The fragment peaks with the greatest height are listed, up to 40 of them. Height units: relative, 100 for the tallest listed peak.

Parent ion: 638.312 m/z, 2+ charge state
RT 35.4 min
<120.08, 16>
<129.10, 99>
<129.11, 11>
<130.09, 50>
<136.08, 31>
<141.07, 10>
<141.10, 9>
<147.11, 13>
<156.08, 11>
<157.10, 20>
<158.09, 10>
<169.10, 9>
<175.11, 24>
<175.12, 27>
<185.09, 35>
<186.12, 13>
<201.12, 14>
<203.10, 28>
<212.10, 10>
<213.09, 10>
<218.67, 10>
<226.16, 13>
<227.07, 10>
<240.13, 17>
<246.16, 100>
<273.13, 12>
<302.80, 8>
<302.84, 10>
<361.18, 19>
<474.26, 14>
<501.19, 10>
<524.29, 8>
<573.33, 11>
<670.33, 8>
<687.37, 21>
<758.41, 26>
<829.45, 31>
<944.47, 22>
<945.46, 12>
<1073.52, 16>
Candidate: TTEDAANVIDAR
Assignment confidence: firm, 99%
Other candidates: nothing close
Chemical formula: C51H86N16O22
Bond coverage: 10 of 11
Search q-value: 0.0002
Precursor neutral mass: 1274.609 Da
Ion assignments:
ion	m/z
imm. R	129.11
y1-NH3	158.09
a2	175.11
y1	175.12
b2-H2O	185.09
b2	203.10
y2	246.16
y3	361.18
y4	474.26
y5	573.33
y6	687.37
y7	758.41
y8	829.45
y9	944.47
y10	1073.52

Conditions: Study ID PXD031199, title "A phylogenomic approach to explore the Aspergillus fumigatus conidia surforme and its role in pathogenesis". Trypsin shaving of 1e9 conidia for 5 min at 37 C, filtered, acidified, dried; nanoLC (C18, 90 min gradient) on Q Exactive HF, Top15 DDA, positive mode. Recorded for this sample: material: conidial surface peptides (trypsin shaving); medium: potato dextrose agar. The sample was digested using trypsin. Data were collected on Q Exactive HF.